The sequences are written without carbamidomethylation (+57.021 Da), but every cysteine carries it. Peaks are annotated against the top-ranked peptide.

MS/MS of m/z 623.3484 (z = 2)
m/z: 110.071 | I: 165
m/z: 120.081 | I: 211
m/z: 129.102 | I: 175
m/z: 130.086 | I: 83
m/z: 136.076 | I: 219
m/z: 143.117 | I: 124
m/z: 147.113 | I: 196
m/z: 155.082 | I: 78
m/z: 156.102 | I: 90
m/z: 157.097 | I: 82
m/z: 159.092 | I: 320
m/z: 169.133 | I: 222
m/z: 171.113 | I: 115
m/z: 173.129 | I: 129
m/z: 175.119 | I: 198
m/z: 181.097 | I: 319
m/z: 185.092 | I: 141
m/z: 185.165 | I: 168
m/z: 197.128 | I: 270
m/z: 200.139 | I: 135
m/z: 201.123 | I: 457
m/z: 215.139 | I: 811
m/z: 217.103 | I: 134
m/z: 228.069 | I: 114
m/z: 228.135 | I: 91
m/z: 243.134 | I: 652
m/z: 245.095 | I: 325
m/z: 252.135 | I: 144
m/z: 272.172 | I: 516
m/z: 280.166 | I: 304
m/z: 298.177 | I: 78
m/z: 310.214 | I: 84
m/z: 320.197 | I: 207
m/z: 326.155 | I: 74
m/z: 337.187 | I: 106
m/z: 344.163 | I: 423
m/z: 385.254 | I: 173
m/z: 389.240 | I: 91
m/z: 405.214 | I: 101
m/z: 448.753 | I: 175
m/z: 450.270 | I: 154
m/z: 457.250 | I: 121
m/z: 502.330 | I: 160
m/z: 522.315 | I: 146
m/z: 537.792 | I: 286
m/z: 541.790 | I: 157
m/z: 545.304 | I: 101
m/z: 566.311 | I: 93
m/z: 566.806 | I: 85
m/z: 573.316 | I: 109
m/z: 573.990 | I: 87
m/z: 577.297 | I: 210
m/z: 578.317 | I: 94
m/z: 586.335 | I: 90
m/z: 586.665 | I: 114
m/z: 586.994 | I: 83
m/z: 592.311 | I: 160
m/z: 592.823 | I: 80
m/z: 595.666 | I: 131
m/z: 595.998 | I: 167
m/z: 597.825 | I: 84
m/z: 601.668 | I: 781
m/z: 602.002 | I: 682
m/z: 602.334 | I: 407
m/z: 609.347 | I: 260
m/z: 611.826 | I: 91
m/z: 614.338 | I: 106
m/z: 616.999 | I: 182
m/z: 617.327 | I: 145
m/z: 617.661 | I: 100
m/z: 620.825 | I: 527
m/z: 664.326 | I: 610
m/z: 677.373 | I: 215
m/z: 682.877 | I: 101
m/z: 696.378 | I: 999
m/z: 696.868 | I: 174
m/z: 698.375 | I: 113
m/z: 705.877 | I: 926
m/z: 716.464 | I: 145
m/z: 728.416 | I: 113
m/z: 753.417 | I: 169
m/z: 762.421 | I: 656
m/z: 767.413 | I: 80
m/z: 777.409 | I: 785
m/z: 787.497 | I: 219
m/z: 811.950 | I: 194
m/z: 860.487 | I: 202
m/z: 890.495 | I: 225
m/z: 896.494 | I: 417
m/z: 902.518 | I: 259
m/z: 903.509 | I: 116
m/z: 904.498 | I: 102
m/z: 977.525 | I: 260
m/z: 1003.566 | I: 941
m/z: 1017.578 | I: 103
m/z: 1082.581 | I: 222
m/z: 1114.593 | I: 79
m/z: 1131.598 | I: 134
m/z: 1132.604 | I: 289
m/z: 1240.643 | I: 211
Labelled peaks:
- y9+, 1003.566
- a2+, 215.139
- b2+, 243.134
- y10+, 1132.604
- y8+, 902.518
- y7+, 787.497
- y1+, 147.113
- y1-H2O+, 129.102
- y4+, 502.330
- y6+, 716.464
- precursor-H2O++, 614.338
- y3+, 389.240
- y10++, 566.806
- y1-NH3+, 130.086
- y10-H2O+, 1114.593
Hits:
#1 LETDATILLEK: 0.98
Chemical formula: C55H96N12O20; Monoisotopic mass: 1244.6864 Da; Error: -3.3 ppm; Cleavages seen: 8 of 10; Observed mass: 1244.682 Da; Order not shown by the fragments: T6-I7, L9-E10
Likely also present: IGPSILSSDLSR (2+), giving b2+ 171.113, y1+ 175.119, y5+ 577.297, y6+ 664.326, y7+ 777.409, y8+ 890.495, y9+ 977.525, y11+ 1131.598

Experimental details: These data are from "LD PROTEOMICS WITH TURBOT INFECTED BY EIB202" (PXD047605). The biological material was derived from Scophthalmus maximus. Peptides were generated by digestion with trypsin. The measurements used Q Exactive HF as the mass spectrometer and HCD for fragmentation.